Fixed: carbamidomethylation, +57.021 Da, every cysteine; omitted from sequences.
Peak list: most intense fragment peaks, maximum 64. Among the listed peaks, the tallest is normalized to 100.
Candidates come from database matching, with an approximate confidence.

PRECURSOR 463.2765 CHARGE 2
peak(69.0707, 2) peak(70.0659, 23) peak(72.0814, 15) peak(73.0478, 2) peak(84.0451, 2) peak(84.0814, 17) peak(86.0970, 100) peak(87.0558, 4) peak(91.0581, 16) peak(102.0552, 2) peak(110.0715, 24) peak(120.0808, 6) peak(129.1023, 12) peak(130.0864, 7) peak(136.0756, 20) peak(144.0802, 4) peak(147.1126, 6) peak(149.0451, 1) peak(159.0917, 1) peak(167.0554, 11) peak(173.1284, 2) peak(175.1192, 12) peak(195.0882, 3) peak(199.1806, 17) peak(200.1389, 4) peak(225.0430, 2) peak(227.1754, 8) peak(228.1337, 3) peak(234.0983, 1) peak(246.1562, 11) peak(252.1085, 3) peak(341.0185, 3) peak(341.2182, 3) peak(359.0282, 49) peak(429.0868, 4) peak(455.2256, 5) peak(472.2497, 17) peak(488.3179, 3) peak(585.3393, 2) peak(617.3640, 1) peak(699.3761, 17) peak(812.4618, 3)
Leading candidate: ILNIPEAR [99%]
Calculated monoisotopic mass: 924.5393 Da
Precursor mass error: -0.9 ppm
Share of listed intensity explained: 52%
Precursor neutral mass: 924.538 Da
Stretches of unproven order: P5-E6
Peaks accounted for: imm. P = 70.07, imm. E-H2O = 84.05, imm. L/I = 86.10, imm. N = 87.06, imm. E = 102.06, y1 = 175.12, a2 = 199.18, int. LN-CO = 200.14, b2 = 227.18, int. LN = 228.13, y2 = 246.16, b3 = 341.22, y4-NH3 = 455.23, y4 = 472.25, y5 = 585.34, y6 = 699.38, y7 = 812.46

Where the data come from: The sample is from Arabidopsis thaliana. Sample conditions: strain: Col-0; material: roots; treatment: naphthyl acetic acid; dose: 5 µM; time: 3 days after treatment (17 days growth); medium: 0.3x Murashige and Skoog, 1% sucrose, liquid; extract: anti-GFP co-immunoprecipitation of crosslinked microsomes. The proteins were cleaved with trypsin. MS/MS acquired on Q Exactive.